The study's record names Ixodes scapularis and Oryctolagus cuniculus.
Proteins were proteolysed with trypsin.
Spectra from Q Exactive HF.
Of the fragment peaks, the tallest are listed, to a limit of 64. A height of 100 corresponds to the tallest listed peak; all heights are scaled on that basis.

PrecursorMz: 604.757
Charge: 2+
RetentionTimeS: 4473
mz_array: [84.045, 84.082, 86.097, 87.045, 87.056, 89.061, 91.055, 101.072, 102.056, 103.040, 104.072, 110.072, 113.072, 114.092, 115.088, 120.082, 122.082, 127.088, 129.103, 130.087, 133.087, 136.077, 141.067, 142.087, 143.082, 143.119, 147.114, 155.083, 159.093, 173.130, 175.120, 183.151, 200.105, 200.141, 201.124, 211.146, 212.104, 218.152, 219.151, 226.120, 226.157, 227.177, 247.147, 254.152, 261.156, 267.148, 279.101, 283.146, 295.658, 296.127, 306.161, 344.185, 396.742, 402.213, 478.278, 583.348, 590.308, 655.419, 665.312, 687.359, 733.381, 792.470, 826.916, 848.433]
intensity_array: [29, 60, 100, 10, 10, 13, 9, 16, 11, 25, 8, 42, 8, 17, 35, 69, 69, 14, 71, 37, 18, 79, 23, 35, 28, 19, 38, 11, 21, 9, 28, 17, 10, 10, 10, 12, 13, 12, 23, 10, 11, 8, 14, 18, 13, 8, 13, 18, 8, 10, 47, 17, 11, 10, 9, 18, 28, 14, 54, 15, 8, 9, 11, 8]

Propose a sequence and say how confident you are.
- AAGNDDPFDMR (very strong)

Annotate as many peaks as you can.
- 87.056: immonium N
- 115.088: a2
- 120.082: immonium F
- 143.082: b2
- 175.120: y1
- 200.105: b3
- 306.161: y2
- 665.312: y5

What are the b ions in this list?
b2 and b3.

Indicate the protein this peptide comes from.
Cytochrome C oxidase polypeptide Vb (8032083, B7PVS1, Ixodes scapularis), residues 52 to 62; the same sequence is also encoded elsewhere (other genes: 1).

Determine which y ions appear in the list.
y1, y2 and y5.